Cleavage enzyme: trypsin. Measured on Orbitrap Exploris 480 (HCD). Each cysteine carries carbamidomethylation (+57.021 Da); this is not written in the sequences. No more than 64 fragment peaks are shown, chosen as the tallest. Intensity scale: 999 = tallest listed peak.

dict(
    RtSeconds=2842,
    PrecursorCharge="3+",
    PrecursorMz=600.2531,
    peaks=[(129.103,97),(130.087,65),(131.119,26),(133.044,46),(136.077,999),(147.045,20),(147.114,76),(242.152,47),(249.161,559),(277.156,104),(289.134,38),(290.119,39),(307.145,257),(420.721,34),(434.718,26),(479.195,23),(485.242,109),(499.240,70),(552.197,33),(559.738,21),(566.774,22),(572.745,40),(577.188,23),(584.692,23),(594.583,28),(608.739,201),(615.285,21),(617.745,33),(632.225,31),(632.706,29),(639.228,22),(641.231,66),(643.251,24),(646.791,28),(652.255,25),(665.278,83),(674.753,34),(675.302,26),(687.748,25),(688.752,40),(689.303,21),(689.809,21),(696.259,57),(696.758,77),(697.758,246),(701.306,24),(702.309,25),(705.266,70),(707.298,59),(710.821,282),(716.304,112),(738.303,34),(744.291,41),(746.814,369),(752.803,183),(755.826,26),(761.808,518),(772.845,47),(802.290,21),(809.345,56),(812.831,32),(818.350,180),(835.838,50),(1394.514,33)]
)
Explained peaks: 147.11 = y1 +K; 307.15 = y2 +C; 479.20 = y4 +GD; 639.23 = y5 +C; 802.29 = y6 +Y; 584.69 = y9^2 +AQE[Cation:Ca]; 641.23 = y10^2 +L; 705.27 = y11^2 +Q; 761.81 = y12^2 +L; 818.35 = y13^2 +I; 277.16 = b2 +YI; 129.10 = y1-18; 130.09 = y1-17; 289.13 = y2-18; 290.12 = y2-17; 632.23 = y10-18^2; 696.26 = y11-18^2; 696.76 = y11-17^2; 752.80 = y12-18^2; 809.35 = y13-18^2; 249.16 = a2; 594.58 = parent-17^3; 242.15 = internal-LQ; 133.04 = imm. C(cam); 136.08 = imm. Y
Candidates:
1) YILQLAQEYCGDCK plus a calcium ion in place of two protons (+37.947 Da), site not determined (0.90)
Precursor neutral mass: 1797.737 Da